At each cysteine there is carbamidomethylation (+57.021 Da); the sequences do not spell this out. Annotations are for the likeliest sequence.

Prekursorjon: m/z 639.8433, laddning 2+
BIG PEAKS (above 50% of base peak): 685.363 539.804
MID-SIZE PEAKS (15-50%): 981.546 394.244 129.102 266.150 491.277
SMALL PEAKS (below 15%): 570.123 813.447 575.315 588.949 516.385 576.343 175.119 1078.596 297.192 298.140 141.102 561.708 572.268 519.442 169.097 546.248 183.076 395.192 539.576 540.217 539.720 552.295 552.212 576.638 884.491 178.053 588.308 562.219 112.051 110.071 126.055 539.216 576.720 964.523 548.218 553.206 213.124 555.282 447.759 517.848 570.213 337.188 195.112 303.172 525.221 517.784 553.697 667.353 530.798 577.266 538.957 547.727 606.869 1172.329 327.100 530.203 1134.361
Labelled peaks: 175.119 y1 +R, 303.172 y2 +Q, 588.308 y5 +PST, 685.363 y6 +P, 813.447 y7 +K, 884.491 y8 +A, 981.546 y9 +P, 491.277 y9++, 1078.596 y10 +P, 539.804 y10++, 575.315 y11++ +A, 298.140 b3 +(ac)-SAP, 395.192 b4 +P, 667.353 y6-H2O, 964.523 y9-NH3, 530.798 y10-H2O++, 183.076 b2-H2O, 337.188 b7-H2O++, 141.102 internal-AP-CO, 169.097 internal-AP, 195.112 internal-PP, 266.150 internal-APP, 297.192 internal-PAK, 394.244 internal-PPAK
Hits: {"(ac)-SAPPAKPPSTQR": "99%"}
PTMs: acetylation on the N-terminus
Chemical formula: C55H91N17O18
Mass error: -0.6 ppm
Observed mass: 1277.672 Da

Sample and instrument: The sample comes from Homo sapiens. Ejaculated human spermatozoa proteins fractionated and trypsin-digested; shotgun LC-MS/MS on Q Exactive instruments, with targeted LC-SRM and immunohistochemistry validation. The sample: material: ejaculated spermatozoa. The fragments were produced by HCD.